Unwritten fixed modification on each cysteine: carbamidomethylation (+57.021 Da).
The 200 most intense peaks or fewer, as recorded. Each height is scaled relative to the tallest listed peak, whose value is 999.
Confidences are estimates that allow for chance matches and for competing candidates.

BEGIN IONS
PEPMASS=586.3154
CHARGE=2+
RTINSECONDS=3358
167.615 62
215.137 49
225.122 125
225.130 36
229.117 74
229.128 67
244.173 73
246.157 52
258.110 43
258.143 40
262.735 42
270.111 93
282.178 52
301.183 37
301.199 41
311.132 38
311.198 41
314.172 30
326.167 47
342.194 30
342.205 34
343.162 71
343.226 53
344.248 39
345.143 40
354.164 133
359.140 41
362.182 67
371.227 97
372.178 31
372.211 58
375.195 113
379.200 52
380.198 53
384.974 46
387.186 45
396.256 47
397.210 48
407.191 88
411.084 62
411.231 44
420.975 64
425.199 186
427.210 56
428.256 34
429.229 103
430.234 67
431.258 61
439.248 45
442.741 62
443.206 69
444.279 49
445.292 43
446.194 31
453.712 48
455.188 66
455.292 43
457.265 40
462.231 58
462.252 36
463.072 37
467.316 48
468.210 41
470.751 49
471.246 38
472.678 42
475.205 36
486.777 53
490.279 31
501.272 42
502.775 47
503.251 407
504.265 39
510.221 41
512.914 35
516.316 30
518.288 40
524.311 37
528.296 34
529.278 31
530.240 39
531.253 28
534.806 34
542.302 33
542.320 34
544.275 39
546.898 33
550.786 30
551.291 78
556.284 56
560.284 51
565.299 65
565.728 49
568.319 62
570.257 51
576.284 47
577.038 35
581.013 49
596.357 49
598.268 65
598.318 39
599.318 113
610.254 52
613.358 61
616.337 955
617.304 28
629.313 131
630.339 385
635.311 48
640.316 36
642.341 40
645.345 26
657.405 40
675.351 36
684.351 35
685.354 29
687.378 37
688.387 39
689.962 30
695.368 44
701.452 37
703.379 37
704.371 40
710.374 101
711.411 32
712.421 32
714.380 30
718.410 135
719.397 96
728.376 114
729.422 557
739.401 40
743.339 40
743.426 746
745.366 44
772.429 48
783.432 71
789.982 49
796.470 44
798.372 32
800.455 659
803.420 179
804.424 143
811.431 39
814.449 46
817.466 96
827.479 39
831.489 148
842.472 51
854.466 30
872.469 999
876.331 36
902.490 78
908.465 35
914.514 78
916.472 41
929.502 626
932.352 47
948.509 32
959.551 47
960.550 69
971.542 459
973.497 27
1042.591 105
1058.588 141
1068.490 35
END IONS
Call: ELEALLQEAR
Conf.: firm, 99%
Intensity explained: 31% | Backbone bonds with an ion: 8 of 9 | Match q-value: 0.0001 | Taxon: Bos taurus | Neutral mass: 1170.616 Da
Annotated peaks: 215.137 -> a2 | 225.122 -> b2-H2O | 229.128 -> y2-NH3 | 246.157 -> y2 | 354.164 -> b3-H2O | 372.178 -> b3 | 375.195 -> y3 | 425.199 -> b4-H2O | 443.206 -> b4 | 503.251 -> y4 | 528.296 -> a5 | 556.284 -> b5 | 598.318 -> y5-H2O | 599.318 -> y5-NH3 | 616.337 -> y5 | 711.411 -> y6-H2O | 729.422 -> y6 | 783.432 -> y7-NH3 | 800.455 -> y7 | 908.465 -> b8-H2O | 929.502 -> y8 | 1042.591 -> y9
Apparently also in the isolation window: SLVEIADTVPK, 2+, precursor 586.33. Ions: 429.229 -> b4 | 444.279 -> y4 | 630.339 -> y6 | 728.376 -> b7 | 743.426 -> y7 | 872.469 -> y8

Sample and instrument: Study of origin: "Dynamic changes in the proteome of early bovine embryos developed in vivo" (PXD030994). Sample from Bos taurus. The study follows proteome changes across preimplantation development of bovine embryos produced in vivo in superovulated, inseminated donor cows. Pools of embryos at successive stages (8-12 cell, morula, compact morula, blastocyst in these runs) were compared by label-free spectral counting, with pairwise comparisons between consecutive stages. Recorded for this sample: strain: Holstein (donor dams); material: pooled embryos; setting: developed in vivo; time: blastocyst. Digestion was done with trypsin. Measured on timsTOF Pro.